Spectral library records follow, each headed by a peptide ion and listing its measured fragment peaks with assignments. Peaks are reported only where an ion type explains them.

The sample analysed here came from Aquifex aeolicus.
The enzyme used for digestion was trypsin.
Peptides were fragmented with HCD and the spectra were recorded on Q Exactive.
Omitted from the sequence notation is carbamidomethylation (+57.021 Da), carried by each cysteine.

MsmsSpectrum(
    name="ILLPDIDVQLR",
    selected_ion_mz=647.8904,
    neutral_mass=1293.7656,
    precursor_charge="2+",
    ions=[(158.091,1,"y1-NH3+"),(175.119,5,"y1+"),(183.148,2,"LP-CO internal"),(185.092,3,"PD-CO internal"),(199.180,41,"a2+"),(201.123,4,"DI-CO internal"),(211.143,2,"LP internal"),(213.087,10,"PD internal"),(227.175,65,"b2+"),(228.133,2,"VQ internal"),(229.118,2,"DI internal"),(288.202,2,"y2+"),(326.171,4,"LPD internal"),(340.260,3,"b3+"),(416.261,3,"y3+"),(439.252,1,"LLPD internal"),(441.198,3,"PDID internal"),(469.258,2,"y8-H2O++"),(478.264,36,"y8++"),(515.330,13,"y4+"),(534.807,7,"y9++"),(540.266,1,"PDIDV internal"),(630.358,12,"y5+"),(743.441,19,"y6+"),(841.442,1,"y7-NH3+"),(858.467,16,"y7+"),(938.485,2,"y8-NH3+"),(955.519,100,"y8+"),(1068.604,15,"y9+"),(1181.685,3,"y10+")]
)
Probability: 0.99

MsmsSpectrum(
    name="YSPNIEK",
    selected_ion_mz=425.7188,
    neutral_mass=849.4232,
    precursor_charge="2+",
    ions=[(212.103,28,"PN internal"),(223.108,91,"a2+"),(251.102,20,"b2+"),(258.145,9,"y2-H2O+"),(276.156,8,"y2+"),(300.671,29,"y5++"),(325.187,17,"PNI internal"),(389.237,11,"y3+"),(454.232,20,"PNIE internal"),(503.284,21,"y4+"),(600.335,100,"y5+"),(687.368,35,"y6+")]
)
Probability: 0.98

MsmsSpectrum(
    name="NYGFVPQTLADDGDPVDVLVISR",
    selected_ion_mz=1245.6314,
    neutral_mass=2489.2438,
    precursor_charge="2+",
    ions=[(175.119,4,"y1+"),(205.097,2,"GF internal"),(226.119,10,"PQ internal"),(250.118,8,"a2+"),(262.151,10,"y2+"),(278.113,29,"b2+"),(304.165,3,"GFV internal"),(309.155,3,"PQT-H2O internal"),(327.166,10,"PQT internal"),(335.135,35,"b3+"),(368.160,3,"YGF internal"),(375.234,11,"y3+"),(440.251,5,"PQTL internal"),(454.208,17,"a4+"),(465.176,6,"b4-NH3+"),(474.304,9,"y4+"),(482.203,35,"b4+"),(511.288,3,"PQTLA internal"),(553.274,7,"a5+"),(564.247,5,"b5-NH3+"),(581.271,11,"b5+"),(587.386,8,"y5+"),(686.456,17,"y6+"),(801.485,6,"y7+"),(946.491,3,"y18-H2O++"),(946.990,9,"y18-NH3++"),(955.495,21,"y18++"),(955.998,35,"y18++ isotope"),(997.603,53,"y9+"),(1005.032,3,"y19++"),(1169.651,18,"y11+"),(1284.678,10,"y12+"),(1399.702,13,"y13+"),(1470.743,20,"y14+"),(1471.746,21,"y14+ isotope"),(1583.832,9,"y15+"),(1584.827,10,"y15+ isotope"),(1684.883,10,"y16+"),(1685.874,13,"y16+ isotope"),(1795.900,2,"y17-NH3+"),(1891.967,3,"y18-H2O+"),(1892.983,6,"y18-H2O+ isotope"),(1909.993,68,"y18+"),(1910.987,100,"y18+ isotope"),(2009.065,4,"y19+")]
)
Probability: 0.99

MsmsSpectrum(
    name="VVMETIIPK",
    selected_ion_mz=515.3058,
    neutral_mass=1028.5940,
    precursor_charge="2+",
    ions=[(171.149,100,"a2+"),(199.144,37,"b2+"),(226.155,10,"y2-H2O+"),(244.165,67,"y2+"),(357.250,13,"y3+"),(362.138,14,"MET internal"),(475.224,18,"METI internal"),(700.426,22,"y6+"),(786.450,20,"b7+"),(831.463,59,"y7+"),(930.535,12,"y8+")]
)
Probability: 0.98

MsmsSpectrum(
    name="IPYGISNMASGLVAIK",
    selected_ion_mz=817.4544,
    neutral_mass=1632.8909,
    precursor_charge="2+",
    ions=[(183.149,34,"a2+"),(211.144,55,"b2+"),(260.197,31,"y2+"),(318.145,47,"PYG internal"),(331.233,42,"y3+"),(374.211,21,"b3+"),(403.233,43,"a4+"),(430.307,16,"y4+"),(431.230,62,"b4+"),(516.317,25,"a5+"),(544.317,16,"b5+"),(687.438,30,"y7+"),(758.477,36,"y8+"),(760.911,83,"y15++"),(889.526,17,"y9+"),(930.454,12,"b9-NH3+"),(1003.557,32,"y10+"),(1090.589,100,"y11+"),(1203.697,15,"y12+"),(1204.614,28,"b12+"),(1260.696,61,"y13+"),(1423.767,40,"y14+")]
)
Probability: 0.99

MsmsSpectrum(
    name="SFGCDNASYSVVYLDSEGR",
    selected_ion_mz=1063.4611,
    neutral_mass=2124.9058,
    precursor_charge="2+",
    ions=[(175.119,9,"y1+"),(207.113,14,"a2+"),(232.140,15,"y2+"),(235.109,10,"b2+"),(333.087,14,"GCD internal"),(448.215,39,"y4+"),(563.246,38,"y5+"),(664.212,12,"b6-NH3+"),(676.325,43,"y6+"),(752.259,12,"b7+"),(839.392,95,"y7+"),(938.457,62,"y8+"),(1037.532,31,"y9+"),(1124.557,78,"y10+"),(1287.607,50,"y11+"),(1374.646,100,"y12+"),(1445.681,37,"y13+"),(1559.746,22,"y14+"),(1674.751,23,"y15+")]
)
Probability: 0.99